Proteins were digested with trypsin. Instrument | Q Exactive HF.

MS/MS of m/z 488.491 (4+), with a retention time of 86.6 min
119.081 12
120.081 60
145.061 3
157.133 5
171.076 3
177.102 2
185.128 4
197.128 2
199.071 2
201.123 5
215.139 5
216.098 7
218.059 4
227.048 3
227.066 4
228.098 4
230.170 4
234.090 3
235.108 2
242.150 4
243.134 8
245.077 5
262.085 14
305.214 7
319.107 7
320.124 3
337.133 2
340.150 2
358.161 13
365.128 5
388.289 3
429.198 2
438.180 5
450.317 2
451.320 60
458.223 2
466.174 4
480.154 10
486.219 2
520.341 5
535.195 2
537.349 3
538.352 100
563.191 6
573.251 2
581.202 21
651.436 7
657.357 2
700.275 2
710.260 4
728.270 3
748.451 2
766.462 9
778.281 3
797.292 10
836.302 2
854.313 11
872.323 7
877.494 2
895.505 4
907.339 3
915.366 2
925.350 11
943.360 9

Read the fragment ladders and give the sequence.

The neutral mass is 1949.935 Da for the 4+ precursor at m/z 488.491.

Reading from the C-terminal end, the y series starts at water plus a proton (19.018):
y1 451.320: +432.302 = K(+304.21)
y2 538.352: +87.032 = S
y3 651.436: +113.084 = L/I
y4 766.462: +115.026 = D
y5 895.505: +129.043 = E
Taking the last y ion from MH+ leaves 1055.44 = a gap that this step does not resolve

From a start of one proton (1.007), the b ions read from the N-terminal end:
b2 262.085: +261.078 = a mass that would fit C(+57.02) + T, or M(+15.99) + N
b3 319.107: +57.022 = G
b4 466.174: +147.067 = F
b5 581.202: +115.028 = D
b6 728.270: +147.068 = F
b8 872.323: +144.053 = a mass that would fit G + S
b9 943.360: +71.037 = A

b 943.360 plus y 895.505 differs from the neutral mass plus two protons by 113.08 = L/I

Result: <gap 261.078>GFDF<gap 144.053>ALEDLSK(tmtpro), incomplete where a mass is shown. L stands for leucine or isoleucine, which have the same mass.

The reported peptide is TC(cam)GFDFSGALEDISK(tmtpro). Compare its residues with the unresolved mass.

TC(cam) weighs 261.078, for the gap of 261.078.
SG weighs 144.053, for the gap of 144.053.
Peptide mass: 1949.937 Da (calculated).

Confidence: 99%
Interpreted peaks: y1 at 451.320; y2 at 538.352; y3 at 651.436; y4 at 766.462; y5 at 895.505; b2 at 262.085; b3 at 319.107; b4 at 466.174; b5 at 581.202; b6 at 728.270; b8 at 872.323; b9 at 943.360; y2-18 at 520.341; y4-18 at 748.451; y5-18 at 877.494; b5-18 at 563.191; b6-18 at 710.260; b7-18 at 797.292; b8-18 at 854.313; b9-18 at 925.350; a2 at 234.090; a4 at 438.180; a6 at 700.275; a9 at 915.366; int SG at 145.061; int AL-28 at 157.133; int AL at 185.128; int IS at 201.123; int LE-28 at 215.139; int SGA at 216.098; int C(cam)G at 218.059; int ED-18 at 227.066; int FS at 235.108; int GAL at 242.150; int LE at 243.134; int ED at 245.077; int GFD at 320.124; int LED-18 at 340.150; int LED at 358.161; int C(cam)GF at 365.128; int ALED at 429.198; int C(cam)GFD at 480.154; imm(F) at 120.081; cleaved tag at 305.214